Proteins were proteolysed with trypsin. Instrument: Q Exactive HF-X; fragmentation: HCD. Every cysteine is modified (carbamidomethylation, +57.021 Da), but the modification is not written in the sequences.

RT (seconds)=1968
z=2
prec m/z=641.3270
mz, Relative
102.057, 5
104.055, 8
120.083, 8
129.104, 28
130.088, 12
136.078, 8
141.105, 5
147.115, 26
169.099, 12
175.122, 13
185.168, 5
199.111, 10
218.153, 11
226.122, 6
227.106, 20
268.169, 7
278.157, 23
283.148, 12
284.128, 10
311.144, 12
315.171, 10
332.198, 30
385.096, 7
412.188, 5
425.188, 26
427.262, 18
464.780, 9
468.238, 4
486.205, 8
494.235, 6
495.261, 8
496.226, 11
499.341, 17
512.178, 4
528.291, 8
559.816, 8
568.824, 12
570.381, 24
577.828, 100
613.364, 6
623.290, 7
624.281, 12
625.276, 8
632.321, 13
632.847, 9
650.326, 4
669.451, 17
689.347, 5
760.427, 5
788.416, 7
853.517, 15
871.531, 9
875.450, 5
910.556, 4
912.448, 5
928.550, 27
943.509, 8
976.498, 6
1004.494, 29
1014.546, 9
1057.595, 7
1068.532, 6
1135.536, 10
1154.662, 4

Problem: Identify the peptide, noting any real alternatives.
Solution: GRFAAEGVSEMK (confidence 0.99)

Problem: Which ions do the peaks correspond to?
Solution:
immonium E	102.057
immonium M	104.055
immonium F	120.083
y1-H2O+	129.104
y1-NH3+	130.088
y1+	147.115
y2+	278.157
y4+	494.235
b6+	632.321
y6+	650.326
b7+	689.347
b8+	788.416
b9+	875.450
a10+	976.498
b10+	1004.494
b11+	1135.536
Likely also present: GAPEGWVSPVKR [z=2] - y1+ 175.122, b3+ 226.122, b5+ 412.188, y4+ 499.341, y7+ 871.531, y8+ 928.550, y9+ 1057.595